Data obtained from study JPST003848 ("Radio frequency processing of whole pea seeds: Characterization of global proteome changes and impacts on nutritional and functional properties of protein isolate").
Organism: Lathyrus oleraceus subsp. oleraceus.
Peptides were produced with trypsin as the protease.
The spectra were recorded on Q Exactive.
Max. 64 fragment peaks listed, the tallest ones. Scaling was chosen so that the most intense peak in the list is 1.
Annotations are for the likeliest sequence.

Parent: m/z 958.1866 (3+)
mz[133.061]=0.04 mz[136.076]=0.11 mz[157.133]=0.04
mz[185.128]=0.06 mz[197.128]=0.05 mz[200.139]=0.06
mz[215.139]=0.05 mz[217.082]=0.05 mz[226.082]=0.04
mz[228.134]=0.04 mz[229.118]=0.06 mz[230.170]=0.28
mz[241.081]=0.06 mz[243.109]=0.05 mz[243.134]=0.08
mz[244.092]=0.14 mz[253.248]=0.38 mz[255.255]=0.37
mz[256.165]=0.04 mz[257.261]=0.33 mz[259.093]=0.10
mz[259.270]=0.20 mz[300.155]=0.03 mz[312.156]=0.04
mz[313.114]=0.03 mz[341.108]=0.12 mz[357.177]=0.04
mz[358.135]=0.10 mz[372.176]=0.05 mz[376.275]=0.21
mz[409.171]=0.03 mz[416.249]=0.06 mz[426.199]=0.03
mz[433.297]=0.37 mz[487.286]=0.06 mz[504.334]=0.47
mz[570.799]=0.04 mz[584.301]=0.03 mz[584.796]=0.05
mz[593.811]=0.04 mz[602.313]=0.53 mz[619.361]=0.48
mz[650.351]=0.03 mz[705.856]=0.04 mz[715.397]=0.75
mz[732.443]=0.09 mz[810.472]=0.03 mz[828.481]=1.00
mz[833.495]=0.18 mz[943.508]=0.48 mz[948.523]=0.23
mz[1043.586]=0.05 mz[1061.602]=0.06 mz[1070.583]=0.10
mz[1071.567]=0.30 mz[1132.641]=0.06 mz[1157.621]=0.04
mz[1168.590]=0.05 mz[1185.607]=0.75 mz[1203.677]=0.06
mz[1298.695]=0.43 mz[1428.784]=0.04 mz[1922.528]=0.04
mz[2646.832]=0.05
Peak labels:
mz,ion
828.481,b5
715.397,b4
1185.607,b8
602.313,b3
943.508,b6
619.361,y4
504.334,y3
1298.695,b9
433.297,y2
1071.567,b7
230.170,cleaved tag
948.523,y7
376.275,y1
833.495,y6
244.092,int(DQ)
358.135,int(DQN)
259.093,int(EE)
732.443,y5
243.134,int(IE)
487.286,b2
229.118,int(DL)
416.249,b1
1132.641,y9
200.139,int(NI-CO)
241.081,int(EE-H2O)
1203.677,y10
185.128,int(IA)
1061.602,y8
215.139,int(TI)
243.109,int(QN)
217.082,int(DT)
372.176,int(IEE)
197.128,int(TI-H2O)
1168.590,b8-NH3
1043.586,y8-H2O
357.177,int(IDQ)
1157.621,a8
228.134,int(NI)
256.165,int(IAA)
157.133,int(IA-CO)
1428.784,y12-NH3
584.301,b3-H2O
810.472,b5-H2O
300.155,int(ADL)
Best match: [TMT6plex]-WADLIDQNIEEIAALDTIDAGK[TMT6plex]
Probability: 99%
Modified residues: a TMT 6/10/11-plex tag on the N-terminus and a TMT 6/10/11-plex tag on K22 | Elemental formula: C122[13C]8H208N28[15N]2O42 | Matched intensity: 79% | Bond coverage: 19 of 21 | Precursor neutral mass: 2871.538 Da | Residues the ladder does not order: E10-I12